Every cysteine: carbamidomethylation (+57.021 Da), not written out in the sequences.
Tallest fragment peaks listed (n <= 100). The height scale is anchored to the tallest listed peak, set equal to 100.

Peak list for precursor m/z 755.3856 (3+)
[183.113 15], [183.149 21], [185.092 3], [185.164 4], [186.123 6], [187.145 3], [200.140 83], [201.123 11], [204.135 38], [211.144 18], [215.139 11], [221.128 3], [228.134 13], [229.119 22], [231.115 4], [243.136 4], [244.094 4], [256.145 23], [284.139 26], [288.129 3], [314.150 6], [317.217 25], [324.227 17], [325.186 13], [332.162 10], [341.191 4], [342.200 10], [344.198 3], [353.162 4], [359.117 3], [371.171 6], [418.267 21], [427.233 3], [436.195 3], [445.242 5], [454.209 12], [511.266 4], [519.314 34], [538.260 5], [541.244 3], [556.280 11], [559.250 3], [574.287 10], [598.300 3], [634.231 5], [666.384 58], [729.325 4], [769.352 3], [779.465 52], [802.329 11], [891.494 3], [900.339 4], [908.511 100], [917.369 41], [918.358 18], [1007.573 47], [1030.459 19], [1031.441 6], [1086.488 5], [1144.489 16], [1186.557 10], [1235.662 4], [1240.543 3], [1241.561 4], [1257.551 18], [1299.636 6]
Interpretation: NLPWSTSNEDLVELFTTIGK
Confidence: very strong
Modifications: none; Monoisotopic mass: 2263.1372 Da; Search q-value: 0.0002; Residues whose order the peaks leave open: N1-L2, T6-D10, G19-K20
Annotation: {"internal LP-CO": 183.149, "y2-H2O": 186.123, "internal TI-CO": 187.145, "a2": 200.140, "y4-NH3 2+": 201.123, "y2": 204.135, "internal LP": 211.144, "internal TI": 215.139, "b2": 228.134, "internal DL": 229.119, "internal EL": 243.136, "internal NE": 244.094, "internal PW-CO": 256.145, "internal PW": 284.139, "y3": 317.217, "b3": 325.186, "internal LVE": 342.200, "internal PWS-H2O": 353.162, "internal NED": 359.117, "internal PWS": 371.171, "y4": 418.267, "b4": 511.266, "y5": 519.314, "internal PWSTS": 559.250, "b5": 598.300, "y6": 666.384, "b7-NH3": 769.352, "y7": 779.465, "y8-NH3": 891.494, "y8": 908.511, "y9": 1007.573, "b10": 1144.489, "b11-NH3": 1240.543}

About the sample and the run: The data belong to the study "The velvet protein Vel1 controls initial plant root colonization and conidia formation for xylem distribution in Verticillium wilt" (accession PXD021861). Sample from Verticillium dahliae JR2. Proteins were cut into peptides with trypsin. MS instrument: Q Exactive HF. Multiply charged fragments may be listed at their singly charged m/z, since the data were charge-deconvoluted.